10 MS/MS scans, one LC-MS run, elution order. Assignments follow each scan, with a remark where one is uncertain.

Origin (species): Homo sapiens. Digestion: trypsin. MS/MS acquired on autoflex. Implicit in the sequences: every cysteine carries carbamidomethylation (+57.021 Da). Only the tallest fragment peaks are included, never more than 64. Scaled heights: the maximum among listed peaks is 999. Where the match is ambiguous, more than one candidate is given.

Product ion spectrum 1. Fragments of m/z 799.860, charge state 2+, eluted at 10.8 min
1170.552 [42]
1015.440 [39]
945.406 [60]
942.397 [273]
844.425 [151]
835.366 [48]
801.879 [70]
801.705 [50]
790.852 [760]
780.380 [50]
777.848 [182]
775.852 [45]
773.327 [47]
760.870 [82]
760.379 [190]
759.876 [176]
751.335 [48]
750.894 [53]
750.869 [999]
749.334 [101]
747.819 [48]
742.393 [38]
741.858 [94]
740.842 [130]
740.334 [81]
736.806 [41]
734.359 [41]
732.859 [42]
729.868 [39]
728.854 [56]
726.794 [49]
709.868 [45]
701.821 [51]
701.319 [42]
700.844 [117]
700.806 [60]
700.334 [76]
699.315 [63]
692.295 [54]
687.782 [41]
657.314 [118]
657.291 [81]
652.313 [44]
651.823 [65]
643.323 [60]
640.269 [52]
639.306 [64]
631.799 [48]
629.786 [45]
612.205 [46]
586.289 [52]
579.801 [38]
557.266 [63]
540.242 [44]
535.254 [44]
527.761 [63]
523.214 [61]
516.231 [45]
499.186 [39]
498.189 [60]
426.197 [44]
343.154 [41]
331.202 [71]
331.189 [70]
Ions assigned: y3 (331.189), y4 (498.189), y9 (942.397), y13²⁺ (657.291), y14²⁺ (700.806), y15²⁺ (749.334), b4 (343.154), b7 (657.314), b11 (945.406), b15²⁺ (726.794), y9-H3PO4 (844.425), y12-H3PO4²⁺ (579.801), y14-H3PO4²⁺ (651.823), y14-NH3²⁺ (692.295), y15-H3PO4²⁺ (700.334), y15-H2O²⁺ (740.334), b5-H2O (426.197), b6-H2O (540.242), b7-H2O (639.306), b13-H3PO4 (1170.552), precursor-H3PO4²⁺ (750.869), precursor-H2O²⁺ (790.852), y15-H2O²⁺ 13C (740.842)
Leading candidate: TPSGTNVGSSGRS[+79.9663]PSK, probability 0.65 or TPSGTNVGSS[+79.9663]GRSPSK, probability 0.10 or TPSGTNVGSSGRSPS[+79.9663]K, probability 0.05 or TPSGTNVGS[+79.9663]SGRSPSK, probability 0.05
Source protein: Protein transport protein Sec61 subunit beta (SEC61B, P60468) | Position in protein: 5-20 | Observed mass: 1597.705 Da

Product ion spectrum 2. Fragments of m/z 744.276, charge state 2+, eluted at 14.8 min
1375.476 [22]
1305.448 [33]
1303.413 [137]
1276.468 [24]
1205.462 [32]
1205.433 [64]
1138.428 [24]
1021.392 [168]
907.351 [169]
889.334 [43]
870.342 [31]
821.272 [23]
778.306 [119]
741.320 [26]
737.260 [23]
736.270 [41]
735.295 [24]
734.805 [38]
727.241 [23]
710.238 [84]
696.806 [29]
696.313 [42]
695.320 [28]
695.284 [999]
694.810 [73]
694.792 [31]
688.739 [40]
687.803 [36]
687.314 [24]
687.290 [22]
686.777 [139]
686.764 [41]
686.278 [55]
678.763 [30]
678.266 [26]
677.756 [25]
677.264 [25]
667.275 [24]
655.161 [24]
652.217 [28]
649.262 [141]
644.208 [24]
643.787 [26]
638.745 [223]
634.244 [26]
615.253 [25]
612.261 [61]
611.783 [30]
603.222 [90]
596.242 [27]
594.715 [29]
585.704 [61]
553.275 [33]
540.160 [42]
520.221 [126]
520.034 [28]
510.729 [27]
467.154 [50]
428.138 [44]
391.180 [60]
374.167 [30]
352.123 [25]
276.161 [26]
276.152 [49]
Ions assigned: y2 (276.152), y3 (391.180), y4 (520.221), y5 (649.262), y6 (778.306), y7 (907.351), y8 (1021.392), y10 (1303.413), y10²⁺ (652.217), b3 (352.123), b4 (467.154), b6 (710.238), y7-H2O (889.334), y10-H3PO4 (1205.433), y10-H3PO4²⁺ (603.222), y11-H3PO4 (1276.468), y11-H3PO4²⁺ (638.745), b6-H3PO4 (612.261), b7-H2O (821.272), b8-H3PO4 (870.342), precursor-H3PO4²⁺ (695.284)
Leading candidate: LAS[+79.9663]DNEEEEDEK, probability 0.99
PTMs: phosphorylation on S3 | Elemental formula: C55H87N14O32P | Explained intensity: 65% | Source protein: E3 ubiquitin-protein ligase HERC2 (HERC2, O95714) | Position in protein: 2926-2937 | Observed mass: 1486.537 Da

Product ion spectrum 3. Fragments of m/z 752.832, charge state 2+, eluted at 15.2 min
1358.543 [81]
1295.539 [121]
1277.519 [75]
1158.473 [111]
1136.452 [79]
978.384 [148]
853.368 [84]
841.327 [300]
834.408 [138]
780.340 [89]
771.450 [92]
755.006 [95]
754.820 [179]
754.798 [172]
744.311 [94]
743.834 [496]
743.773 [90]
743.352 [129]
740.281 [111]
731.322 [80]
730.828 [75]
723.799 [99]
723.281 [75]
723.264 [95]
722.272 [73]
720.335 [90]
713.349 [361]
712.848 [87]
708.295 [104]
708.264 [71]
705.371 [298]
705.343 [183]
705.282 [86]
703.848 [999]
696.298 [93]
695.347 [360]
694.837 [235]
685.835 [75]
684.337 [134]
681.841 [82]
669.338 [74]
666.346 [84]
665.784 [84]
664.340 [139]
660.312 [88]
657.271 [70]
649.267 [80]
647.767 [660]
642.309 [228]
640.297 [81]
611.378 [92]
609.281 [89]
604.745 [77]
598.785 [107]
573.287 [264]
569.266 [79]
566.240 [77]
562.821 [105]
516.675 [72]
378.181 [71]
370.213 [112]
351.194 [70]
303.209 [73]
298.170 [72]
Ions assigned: y5 (573.287), y6 (740.281), y7 (841.327), y8 (978.384), y10 (1136.452), y12²⁺ (647.767), b3 (298.170), b7 (664.340), b11 (1158.473), b13 (1358.543), y6-H3PO4 (642.309), y6-H2O (722.272), y7-H3PO4 (743.352), b9-H3PO4 (834.408), precursor-H3PO4²⁺ (703.848), precursor-NH3²⁺ (744.311)
Leading candidate: PISAGTHTS[+79.9663]PEAEK, probability 0.95
PTMs: phosphorylation on S9 | Elemental formula: C60H98N17O26P | Explained intensity: 39% | Source protein: Transcription factor HIVEP3 (HIVEP3, Q5T1R4) | Position in protein: 674-687 | Observed mass: 1503.649 Da

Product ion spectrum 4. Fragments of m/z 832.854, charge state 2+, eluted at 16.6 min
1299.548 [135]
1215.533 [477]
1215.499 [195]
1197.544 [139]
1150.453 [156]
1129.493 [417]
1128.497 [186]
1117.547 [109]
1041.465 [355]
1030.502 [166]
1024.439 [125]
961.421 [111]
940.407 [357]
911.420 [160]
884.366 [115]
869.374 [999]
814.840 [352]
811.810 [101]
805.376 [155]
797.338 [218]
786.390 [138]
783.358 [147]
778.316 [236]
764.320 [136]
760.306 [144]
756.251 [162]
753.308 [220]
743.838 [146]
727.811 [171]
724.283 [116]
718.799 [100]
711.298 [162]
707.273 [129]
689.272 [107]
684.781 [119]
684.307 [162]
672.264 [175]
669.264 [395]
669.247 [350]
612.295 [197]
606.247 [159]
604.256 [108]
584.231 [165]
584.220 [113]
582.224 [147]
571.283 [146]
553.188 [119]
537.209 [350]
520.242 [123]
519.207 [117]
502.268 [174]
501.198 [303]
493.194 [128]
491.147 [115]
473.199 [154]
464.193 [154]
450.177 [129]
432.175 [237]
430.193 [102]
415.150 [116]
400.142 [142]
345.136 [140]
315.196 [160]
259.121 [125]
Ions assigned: y5 (582.224), y6 (669.264), y8 (869.374), y9 (940.407), y10 (1041.465), y11 (1128.497), y12 (1215.533), b5 (450.177), b6 (537.209), y6-H3PO4 (571.283), y7-H2O (764.320), y10-NH3 (1024.439), y11-H3PO4 (1030.502), y12-H3PO4 (1117.547), y13-NH3 (1299.548), b5-H2O (432.175), b6-H2O (519.207), b7-H2O (606.247), b8-H2O (707.273), b9-H2O (778.316)
Leading candidate: SSSSTSSTASLSGNS[+79.9663]PK, probability 0.80 or SSSSTSSTASLS[+79.9663]GNSPK, probability 0.05
Source protein: Intersectin-2 (ITSN2, Q9NZM3) | Position in protein: 216-232 | Observed mass: 1663.693 Da

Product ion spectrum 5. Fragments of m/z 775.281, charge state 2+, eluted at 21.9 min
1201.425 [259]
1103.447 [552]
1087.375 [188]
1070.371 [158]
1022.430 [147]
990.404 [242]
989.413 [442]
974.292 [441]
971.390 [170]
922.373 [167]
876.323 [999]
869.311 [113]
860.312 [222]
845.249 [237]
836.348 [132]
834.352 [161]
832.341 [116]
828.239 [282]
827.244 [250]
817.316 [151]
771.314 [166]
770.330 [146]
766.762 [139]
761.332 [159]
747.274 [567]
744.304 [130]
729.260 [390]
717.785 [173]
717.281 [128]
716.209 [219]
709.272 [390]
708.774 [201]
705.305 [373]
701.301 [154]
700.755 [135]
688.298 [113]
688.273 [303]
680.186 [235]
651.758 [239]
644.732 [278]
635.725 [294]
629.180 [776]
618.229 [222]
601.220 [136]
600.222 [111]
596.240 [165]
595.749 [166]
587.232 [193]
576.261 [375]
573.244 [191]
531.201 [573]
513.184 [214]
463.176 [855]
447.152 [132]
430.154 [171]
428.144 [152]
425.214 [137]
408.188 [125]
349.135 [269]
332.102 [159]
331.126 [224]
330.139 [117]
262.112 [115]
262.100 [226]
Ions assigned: y2 (262.100), y3 (349.135), y4 (463.176), y5 (576.261), y6 (705.305), y7 (834.352), y9 (1022.430), b6 (629.180), b7 (716.209), b8 (845.249), b9 (974.292), b10 (1087.375), b11 (1201.425), y3-H2O (331.126), y6-NH3 (688.273), y7-NH3 (817.316), b5-H3PO4 (430.154), b6-H3PO4 (531.201), b7-H3PO4 (618.229), b8-H3PO4 (747.274), b8-H2O (827.244), b9-H3PO4 (876.323), b10-H3PO4 (989.413), b11-H3PO4 (1103.447), precursor-NH3²⁺ (766.762), internal NSQ (330.139)
Leading candidate: S[+79.9663]ASSDTSEELNSQD, probability 0.75 or SAS[+79.9663]SDTSEELNSQD, probability 0.10 or SASS[+79.9663]DTSEELNSQD, probability 0.10
Source protein: Na(+)/H(+) exchange regulatory cofactor NHE-RF1 (NHERF1, O14745) | Position in protein: 288-301 | Observed mass: 1548.547 Da

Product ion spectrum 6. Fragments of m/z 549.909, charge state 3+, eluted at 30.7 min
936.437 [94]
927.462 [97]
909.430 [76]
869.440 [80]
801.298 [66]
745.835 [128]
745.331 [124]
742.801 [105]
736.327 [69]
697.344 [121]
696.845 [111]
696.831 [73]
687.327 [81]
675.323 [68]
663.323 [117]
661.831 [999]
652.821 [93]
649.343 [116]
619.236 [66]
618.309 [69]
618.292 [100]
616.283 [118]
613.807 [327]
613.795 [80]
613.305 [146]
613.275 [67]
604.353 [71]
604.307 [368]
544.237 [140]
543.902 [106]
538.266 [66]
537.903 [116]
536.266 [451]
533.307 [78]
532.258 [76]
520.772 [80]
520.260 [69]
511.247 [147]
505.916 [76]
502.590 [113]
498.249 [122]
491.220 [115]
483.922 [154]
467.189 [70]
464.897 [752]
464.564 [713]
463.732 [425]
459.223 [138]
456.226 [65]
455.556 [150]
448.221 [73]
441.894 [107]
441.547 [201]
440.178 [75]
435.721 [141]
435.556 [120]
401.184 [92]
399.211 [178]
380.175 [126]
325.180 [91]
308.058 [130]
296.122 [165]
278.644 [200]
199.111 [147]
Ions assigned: no assignments
Leading candidate: unassigned
Observed mass: 1646.705 Da

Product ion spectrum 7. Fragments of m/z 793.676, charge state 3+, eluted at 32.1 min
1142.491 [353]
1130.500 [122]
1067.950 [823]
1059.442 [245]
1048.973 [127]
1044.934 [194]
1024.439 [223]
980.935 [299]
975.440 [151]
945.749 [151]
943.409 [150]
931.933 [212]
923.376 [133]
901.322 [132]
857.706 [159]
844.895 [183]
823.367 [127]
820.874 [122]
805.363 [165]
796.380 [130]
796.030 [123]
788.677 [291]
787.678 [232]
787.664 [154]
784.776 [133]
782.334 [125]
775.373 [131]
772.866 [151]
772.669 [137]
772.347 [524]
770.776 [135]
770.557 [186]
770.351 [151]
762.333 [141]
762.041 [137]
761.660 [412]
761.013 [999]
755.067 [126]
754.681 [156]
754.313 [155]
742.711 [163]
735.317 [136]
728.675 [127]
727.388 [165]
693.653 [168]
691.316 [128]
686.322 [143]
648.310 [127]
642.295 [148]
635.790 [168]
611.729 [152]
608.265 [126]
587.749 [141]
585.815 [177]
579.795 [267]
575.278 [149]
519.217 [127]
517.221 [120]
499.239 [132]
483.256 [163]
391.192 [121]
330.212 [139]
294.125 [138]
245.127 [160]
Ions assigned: y15²⁺ (823.367), y18²⁺ (980.935), y19²⁺ (1024.439), y20²⁺ (1067.950), b2 (245.127), b8 (901.322), b11²⁺ (611.729), b14²⁺ (770.776), b19²⁺ (1044.934), y17-H2O²⁺ (923.376), y18-H3PO4²⁺ (931.933), y19-H3PO4²⁺ (975.440), y20-NH3²⁺ (1059.442), precursor-H3PO4³⁺ (761.013), precursor-CH4SO³⁺ (772.347), precursor-H2O³⁺ (787.678)
Leading candidate: PFSSPSMS[+79.9663]PSHGM[+15.9949]NIHNLASGK, probability 0.20 or PFSSPSMSPS[+79.9663]HGM[+15.9949]NIHNLASGK, probability 0.05
Observed mass: 2378.006 Da

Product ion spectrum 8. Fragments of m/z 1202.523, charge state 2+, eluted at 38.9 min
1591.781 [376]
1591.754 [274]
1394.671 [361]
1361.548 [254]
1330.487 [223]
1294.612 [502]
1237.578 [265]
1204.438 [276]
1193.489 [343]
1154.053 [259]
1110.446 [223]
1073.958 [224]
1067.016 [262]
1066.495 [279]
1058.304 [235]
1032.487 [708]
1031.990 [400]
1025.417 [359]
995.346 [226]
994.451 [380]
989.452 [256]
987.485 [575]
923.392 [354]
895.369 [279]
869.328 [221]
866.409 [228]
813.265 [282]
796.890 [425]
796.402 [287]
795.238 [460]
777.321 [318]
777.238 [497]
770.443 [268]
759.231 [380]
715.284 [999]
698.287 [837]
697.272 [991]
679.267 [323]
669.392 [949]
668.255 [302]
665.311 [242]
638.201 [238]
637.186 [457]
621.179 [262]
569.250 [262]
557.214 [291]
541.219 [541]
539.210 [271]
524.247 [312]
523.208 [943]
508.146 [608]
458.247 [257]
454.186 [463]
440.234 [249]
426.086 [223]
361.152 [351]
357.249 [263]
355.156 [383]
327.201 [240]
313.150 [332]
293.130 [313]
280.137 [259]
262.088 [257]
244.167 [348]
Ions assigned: y2 (244.167), y3 (357.249), y6 (669.392), y7 (770.443), y9 (987.485), y11 (1237.578), y12 (1294.612), y15 (1591.781), y15²⁺ (796.402), y20²⁺ (1031.990), b8 (813.265), b11 (1110.446), y21-H3PO4²⁺ (1066.495), b5-H2O (508.146), b6-H3PO4 (557.214), b6-H2O (637.186), b8-H3PO4 (715.284), internal PQS (313.150), y20²⁺ 13C (1032.487)
Leading candidate: SSS[+79.9663]PSEGTPTVGSYGCTPQSLPK, probability 0.70 or S[+79.9663]SSPSEGTPTVGSYGCTPQSLPK, probability 0.15 or SS[+79.9663]SPSEGTPTVGSYGCTPQSLPK, probability 0.05
Source protein: La-related protein 1 (LARP1, Q6PKG0) | Position in protein: 849-871 | Observed mass: 2403.031 Da

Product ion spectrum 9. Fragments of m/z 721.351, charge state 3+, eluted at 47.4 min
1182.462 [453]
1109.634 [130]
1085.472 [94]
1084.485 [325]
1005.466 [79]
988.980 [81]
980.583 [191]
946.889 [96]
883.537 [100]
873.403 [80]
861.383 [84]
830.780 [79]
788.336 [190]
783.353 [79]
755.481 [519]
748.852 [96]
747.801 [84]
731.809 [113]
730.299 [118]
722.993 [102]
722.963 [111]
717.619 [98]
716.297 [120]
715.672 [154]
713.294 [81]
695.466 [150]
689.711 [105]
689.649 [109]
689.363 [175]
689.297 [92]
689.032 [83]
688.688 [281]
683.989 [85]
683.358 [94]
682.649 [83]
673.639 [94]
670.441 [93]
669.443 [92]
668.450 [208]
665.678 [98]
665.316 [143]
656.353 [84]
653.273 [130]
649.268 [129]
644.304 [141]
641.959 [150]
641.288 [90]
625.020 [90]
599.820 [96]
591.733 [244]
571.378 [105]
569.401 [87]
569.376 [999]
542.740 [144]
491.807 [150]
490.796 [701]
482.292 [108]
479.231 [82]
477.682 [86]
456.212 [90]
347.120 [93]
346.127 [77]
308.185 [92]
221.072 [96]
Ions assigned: y5 (569.376), y6 (668.450), y7 (755.481), y8 (883.537), y9 (980.583), y9²⁺ (490.796), y10 (1109.634), b8²⁺ (477.682), b10 (1182.462), b10²⁺ (591.733), b13²⁺ (747.801), y9-NH3²⁺ (482.292), b10-H3PO4 (1084.485), b10-H3PO4²⁺ (542.740), b14-H2O²⁺ (788.336), precursor-H3PO4³⁺ (688.688), precursor-NH3³⁺ (715.672)
Leading candidate: LSN[+0.9840]GRT[+79.9663]EDVEPQSVPLLAR, probability 0.90
PTMs: deamidation on N3 and phosphorylation on T6 | Elemental formula: C88H149N26O35P | Explained intensity: 51% | Source protein: Receptor-type tyrosine-protein phosphatase alpha (PTPRA, P18433) | Position in protein: 192-210 | Observed mass: 2161.031 Da

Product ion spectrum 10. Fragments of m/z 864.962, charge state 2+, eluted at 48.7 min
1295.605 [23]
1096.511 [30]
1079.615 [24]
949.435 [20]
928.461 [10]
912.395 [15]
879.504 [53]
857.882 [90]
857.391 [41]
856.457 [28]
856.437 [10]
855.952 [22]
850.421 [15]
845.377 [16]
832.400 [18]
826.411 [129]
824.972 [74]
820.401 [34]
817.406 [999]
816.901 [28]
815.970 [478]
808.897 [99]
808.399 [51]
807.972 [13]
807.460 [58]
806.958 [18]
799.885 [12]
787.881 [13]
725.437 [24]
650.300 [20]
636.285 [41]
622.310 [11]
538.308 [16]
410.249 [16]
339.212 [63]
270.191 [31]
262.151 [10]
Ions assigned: y7 (725.437), y9 (879.504), y11 (1079.615), b2 (270.191), b5 (650.300), b7 (850.421), b3-H3PO4 (339.212), b7-H2O (832.400), a5 (622.310), precursor-H3PO4²⁺ (815.970), precursor-H2O²⁺ (855.952), precursor-NH3²⁺ (856.457)
Leading candidate: RLS[+79.9663]NVSLPGPGLSVPR, probability 0.80
Observed mass: 1727.909 Da